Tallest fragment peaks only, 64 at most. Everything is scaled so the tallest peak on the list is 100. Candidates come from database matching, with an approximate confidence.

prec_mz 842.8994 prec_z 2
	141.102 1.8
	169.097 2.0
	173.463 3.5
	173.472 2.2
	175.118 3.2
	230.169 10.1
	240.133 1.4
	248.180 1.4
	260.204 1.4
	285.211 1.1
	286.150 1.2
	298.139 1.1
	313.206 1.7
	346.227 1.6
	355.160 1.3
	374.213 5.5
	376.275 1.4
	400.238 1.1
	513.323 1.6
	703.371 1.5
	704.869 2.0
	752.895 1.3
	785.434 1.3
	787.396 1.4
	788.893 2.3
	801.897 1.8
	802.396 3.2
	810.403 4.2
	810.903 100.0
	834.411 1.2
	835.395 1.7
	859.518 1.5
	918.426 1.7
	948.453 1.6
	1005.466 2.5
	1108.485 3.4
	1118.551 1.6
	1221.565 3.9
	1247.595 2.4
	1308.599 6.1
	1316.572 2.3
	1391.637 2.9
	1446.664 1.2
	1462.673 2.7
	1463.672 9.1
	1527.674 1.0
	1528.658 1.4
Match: (tmt)-M(ox)SIC(cam)NMSIEAGAR
Confidence: 90%
Modifications: a TMT 6/10/11-plex tag on the N-terminus, oxidation on M1 and carbamidomethylation on C4 | Matched intensity: 70% | Bond coverage: 8 of 12 | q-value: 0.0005 | Neutral mass: 1683.784 Da | Residues the ladder does not order: S7-E9, A10-A12
Interpreted peaks: {"y1+": 175.118, "tag ion": 230.169, "y3-NH3+": 286.150, "y4+": 374.213, "b2-CH4SO+": 400.238, "b3-CH4SO+": 513.323, "y7+": 703.371, "b5-CH4SO+": 787.396, "p-CH4SO++": 810.903, "y8+": 834.411, "y9+": 948.453, "b7-CH4SO+": 1005.466, "y10+": 1108.485, "b8-CH4SO+": 1118.551, "y11+": 1221.565, "b9-CH4SO+": 1247.595, "y12+": 1308.599}

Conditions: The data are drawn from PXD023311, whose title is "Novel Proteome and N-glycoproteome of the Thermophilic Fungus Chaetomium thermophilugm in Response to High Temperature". organism=Thermochaetoides thermophila. Peptides were produced with trypsin as the protease. The mass spectrometer used was Q Exactive Plus, with HCD as the fragmentation method.